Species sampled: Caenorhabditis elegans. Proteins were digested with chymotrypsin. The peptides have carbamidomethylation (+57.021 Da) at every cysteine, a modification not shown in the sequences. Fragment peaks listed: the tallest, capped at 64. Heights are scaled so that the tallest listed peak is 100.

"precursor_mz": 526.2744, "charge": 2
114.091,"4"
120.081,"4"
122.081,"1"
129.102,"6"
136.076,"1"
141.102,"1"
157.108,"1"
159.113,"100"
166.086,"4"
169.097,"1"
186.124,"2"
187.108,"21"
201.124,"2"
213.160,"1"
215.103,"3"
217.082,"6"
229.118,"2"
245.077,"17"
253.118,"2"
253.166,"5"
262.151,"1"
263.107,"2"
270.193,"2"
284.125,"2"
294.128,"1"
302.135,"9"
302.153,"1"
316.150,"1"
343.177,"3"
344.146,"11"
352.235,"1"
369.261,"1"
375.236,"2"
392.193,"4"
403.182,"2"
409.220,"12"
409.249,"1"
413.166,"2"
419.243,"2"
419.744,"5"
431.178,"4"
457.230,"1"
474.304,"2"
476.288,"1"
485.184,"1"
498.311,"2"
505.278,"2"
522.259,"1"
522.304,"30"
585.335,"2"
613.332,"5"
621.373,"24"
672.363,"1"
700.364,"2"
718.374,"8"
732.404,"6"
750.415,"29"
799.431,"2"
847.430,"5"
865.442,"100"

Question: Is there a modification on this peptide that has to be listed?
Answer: None to report.

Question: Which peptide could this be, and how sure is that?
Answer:
1. SVDEVIRSF (confidence 99%)

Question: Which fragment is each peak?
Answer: 166.086 is y1 +F, 253.118 is y2 +S, 409.220 is y3 +R, 522.304 is y4 +I, 621.373 is y5 +V, 750.415 is y6 +E, 865.442 is y7 +D, 187.108 is b2 +SV, 302.135 is b3 +D, 431.178 is b4 +E, 799.431 is b7 +VIR, 392.193 is y3-NH3, 505.278 is y4-NH3, 732.404 is y6-H2O, 847.430 is y7-H2O, 169.097 is b2-H2O, 284.125 is b3-H2O, 413.166 is b4-H2O, 159.113 is a2, 403.182 is a4, 201.124 is int EV-CO, 213.160 is int VI, 215.103 is int VD, 217.082 is int DE-CO, 229.118 is int EV, 245.077 is int DE, 270.193 is int IR, 344.146 is int VDE, 369.261 is int VIR, 457.230 is int DEVI, 120.081 is imm(F)